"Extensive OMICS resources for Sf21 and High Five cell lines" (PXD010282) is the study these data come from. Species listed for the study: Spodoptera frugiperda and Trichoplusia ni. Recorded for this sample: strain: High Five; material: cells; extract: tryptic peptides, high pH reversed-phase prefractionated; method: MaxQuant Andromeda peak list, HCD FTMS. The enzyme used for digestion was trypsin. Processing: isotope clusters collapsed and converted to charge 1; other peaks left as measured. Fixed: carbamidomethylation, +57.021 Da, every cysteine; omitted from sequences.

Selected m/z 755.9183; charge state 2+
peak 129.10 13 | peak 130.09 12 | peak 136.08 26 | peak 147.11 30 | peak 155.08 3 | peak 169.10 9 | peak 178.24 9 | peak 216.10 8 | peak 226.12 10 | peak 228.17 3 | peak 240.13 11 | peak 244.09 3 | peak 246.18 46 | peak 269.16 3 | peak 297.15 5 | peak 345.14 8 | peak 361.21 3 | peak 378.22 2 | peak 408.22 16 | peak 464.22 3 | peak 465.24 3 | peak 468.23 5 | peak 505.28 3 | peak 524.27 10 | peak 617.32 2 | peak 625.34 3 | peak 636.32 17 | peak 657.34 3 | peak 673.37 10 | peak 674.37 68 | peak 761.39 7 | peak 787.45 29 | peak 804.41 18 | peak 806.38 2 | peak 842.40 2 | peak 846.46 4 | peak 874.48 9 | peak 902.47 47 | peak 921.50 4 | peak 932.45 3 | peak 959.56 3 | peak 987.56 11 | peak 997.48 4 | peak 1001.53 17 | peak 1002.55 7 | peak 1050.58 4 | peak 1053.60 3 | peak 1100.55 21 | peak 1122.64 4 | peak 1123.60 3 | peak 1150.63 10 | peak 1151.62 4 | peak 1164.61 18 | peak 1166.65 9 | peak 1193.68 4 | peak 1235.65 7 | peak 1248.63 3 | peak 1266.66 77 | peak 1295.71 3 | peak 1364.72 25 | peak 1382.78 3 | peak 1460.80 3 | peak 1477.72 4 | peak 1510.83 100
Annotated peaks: 147.11 y1, 246.18 y2, 361.21 y3, 524.27 y4, 1053.60 y8, 216.10 b2, 345.14 b3, 761.39 b6, 874.48 b7, 987.56 b8, 1150.63 b9, 1364.72 b11, 129.10 y1-H2O, 130.09 y1-NH3, 228.17 y2-H2O, 1248.63 b10-NH3, 959.56 a8, 1510.83 precursor, 136.08 immonium Y
ID: TNELFRLIYDVK
P(correct): 98%
Other candidates: none
Molecular formula: C70H111N17O20
Share of listed intensity explained: 40%
Cleavages seen: 9 of 11
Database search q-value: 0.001
Order taken from the database: T1-N2, F5-R6